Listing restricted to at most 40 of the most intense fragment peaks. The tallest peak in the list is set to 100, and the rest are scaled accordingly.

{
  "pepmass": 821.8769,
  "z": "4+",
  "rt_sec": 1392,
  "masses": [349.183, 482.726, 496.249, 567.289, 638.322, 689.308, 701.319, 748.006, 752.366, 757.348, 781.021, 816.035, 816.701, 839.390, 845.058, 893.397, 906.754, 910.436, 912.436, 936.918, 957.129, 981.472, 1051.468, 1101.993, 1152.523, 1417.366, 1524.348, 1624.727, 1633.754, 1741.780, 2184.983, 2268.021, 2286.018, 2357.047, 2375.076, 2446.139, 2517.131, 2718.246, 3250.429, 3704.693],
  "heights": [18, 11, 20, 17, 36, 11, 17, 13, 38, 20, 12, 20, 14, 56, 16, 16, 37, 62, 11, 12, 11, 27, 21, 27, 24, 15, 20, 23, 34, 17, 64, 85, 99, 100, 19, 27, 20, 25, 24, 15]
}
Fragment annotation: y3 at 349.183 | y10-NH3++ at 482.726 | y4 at 496.249 | y5 at 567.289 | y6 at 638.322 | b22+++ at 701.319 | y7 at 752.366 | b26+++ at 816.035 | y8 at 839.390 | b27+++ at 845.058 | y9-NH3 at 893.397 | b29+++ at 906.754 | y9 at 910.436 | y10 at 981.472 | b22++ at 1051.468 | b23++ at 1101.993 | b24++ at 1152.523 | b23-H2O at 2184.983 | b24-H2O at 2286.018 | b25-H2O at 2357.047 | b25 at 2375.076 | b26 at 2446.139 | b29 at 2718.246
Likeliest peptide: AASTSGASSSSRSNSRAYSASQTTAASNAAFSSR
Assignment confidence: high, 90%
Formula: C129H210N46O55 | Mass error: -8.1 ppm | Explained intensity: 69% | Bond coverage: 10 of 33 | Measured neutral mass: 3283.478 Da

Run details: The sample originates from Zeuxo ezoensis. enzyme=trypsin. For these measurements the instrument was timsTOF Pro.